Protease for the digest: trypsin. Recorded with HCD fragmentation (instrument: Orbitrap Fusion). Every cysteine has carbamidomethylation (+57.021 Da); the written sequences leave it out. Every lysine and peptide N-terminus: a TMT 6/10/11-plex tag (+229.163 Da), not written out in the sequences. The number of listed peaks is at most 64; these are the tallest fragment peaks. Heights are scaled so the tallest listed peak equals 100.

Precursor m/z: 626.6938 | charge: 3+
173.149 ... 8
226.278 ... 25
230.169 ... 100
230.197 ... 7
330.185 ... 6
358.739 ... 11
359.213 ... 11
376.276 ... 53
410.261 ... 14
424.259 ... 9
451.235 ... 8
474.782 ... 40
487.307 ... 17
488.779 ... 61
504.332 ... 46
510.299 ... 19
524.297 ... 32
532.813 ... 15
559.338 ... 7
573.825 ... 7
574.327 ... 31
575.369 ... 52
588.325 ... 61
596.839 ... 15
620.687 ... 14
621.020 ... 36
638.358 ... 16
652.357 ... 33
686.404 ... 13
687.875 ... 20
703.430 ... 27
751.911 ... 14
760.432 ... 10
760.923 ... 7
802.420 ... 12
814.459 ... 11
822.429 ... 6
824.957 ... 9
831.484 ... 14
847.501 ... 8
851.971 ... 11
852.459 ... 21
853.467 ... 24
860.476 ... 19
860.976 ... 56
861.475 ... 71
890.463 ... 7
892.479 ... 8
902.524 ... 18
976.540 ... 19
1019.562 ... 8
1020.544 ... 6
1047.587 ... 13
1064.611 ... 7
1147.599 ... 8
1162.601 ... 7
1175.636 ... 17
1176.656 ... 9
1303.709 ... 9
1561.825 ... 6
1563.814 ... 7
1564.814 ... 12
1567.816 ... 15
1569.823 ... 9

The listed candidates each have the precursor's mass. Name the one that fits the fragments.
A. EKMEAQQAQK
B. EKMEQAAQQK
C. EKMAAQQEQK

The peptide is EKMEAQQAQK (A). Matched fragment ions of the b and y series: 22 for A, 16 for B and 10 for C.

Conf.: 99%
What each peak is: 230.169 -> cleaved tag | 358.739 -> b2++ | 359.213 -> b1 | 376.276 -> y1 | 424.259 -> b3++ | 487.307 -> y2-NH3 | 488.779 -> b4++ | 504.332 -> y2 | 524.297 -> b5++ | 575.369 -> y3 | 588.325 -> b6++ | 620.687 -> precursor-H2O+++ | 621.020 -> precursor-NH3+++ | 652.357 -> b7++ | 686.404 -> y4-NH3 | 687.875 -> b8++ | 703.430 -> y4 | 751.911 -> b9++ | 760.432 -> y9++ | 814.459 -> y5-NH3 | 831.484 -> y5 | 847.501 -> b3 | 902.524 -> y6 | 976.540 -> b4 | 1047.587 -> b5 | 1162.601 -> y8 | 1175.636 -> b6 | 1303.709 -> b7